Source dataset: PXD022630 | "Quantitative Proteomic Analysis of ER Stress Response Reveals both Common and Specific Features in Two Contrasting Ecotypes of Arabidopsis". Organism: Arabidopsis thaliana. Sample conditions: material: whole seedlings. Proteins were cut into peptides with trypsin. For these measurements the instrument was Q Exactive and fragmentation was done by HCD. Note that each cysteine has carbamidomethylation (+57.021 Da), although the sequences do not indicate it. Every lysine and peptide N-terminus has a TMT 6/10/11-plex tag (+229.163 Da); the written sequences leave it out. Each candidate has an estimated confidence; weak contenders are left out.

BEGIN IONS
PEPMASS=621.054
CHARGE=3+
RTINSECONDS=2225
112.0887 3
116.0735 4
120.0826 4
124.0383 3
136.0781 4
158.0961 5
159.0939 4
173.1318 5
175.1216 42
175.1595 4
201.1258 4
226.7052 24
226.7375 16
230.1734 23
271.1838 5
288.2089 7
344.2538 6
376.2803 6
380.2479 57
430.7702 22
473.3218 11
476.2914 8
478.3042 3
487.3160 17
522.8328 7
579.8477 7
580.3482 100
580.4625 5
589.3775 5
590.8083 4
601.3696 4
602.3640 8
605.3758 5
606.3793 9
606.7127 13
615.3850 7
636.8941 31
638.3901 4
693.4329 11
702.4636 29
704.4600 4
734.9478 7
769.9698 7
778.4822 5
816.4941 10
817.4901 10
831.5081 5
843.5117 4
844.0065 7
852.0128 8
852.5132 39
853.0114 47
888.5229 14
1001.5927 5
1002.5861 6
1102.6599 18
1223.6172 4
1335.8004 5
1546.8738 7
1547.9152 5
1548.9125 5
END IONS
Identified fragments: 112.09 imm. R-17; 158.10 y1-17; 173.13 int(SI-28); 175.12 y1; 201.13 int(SI); 230.17 intact tag; 271.18 y2-17; 288.21 y2; 380.25 b3(2+); 430.77 b4(2+); 476.29 y4; 478.30 b5-18(2+); 487.32 b5(2+); 522.83 b6(2+); 580.35 b7(2+); 589.38 y5; 615.39 precursor-17(3+); 636.89 b8(2+); 693.43 b9(2+); 702.46 y6; 734.95 b10-18(2+); 778.48 b11-18(2+); 817.49 y7; 843.51 b4-17; 844.01 b12(2+); 888.52 y8; 1102.66 y10
Peptide candidates:
#1 GKDTIADIITSIR, probability 0.99
Mods: only the fixed ones | Share of listed intensity explained: 60% | Bond coverage: 9 of 12 | Precursor neutral mass: 1860.140 Da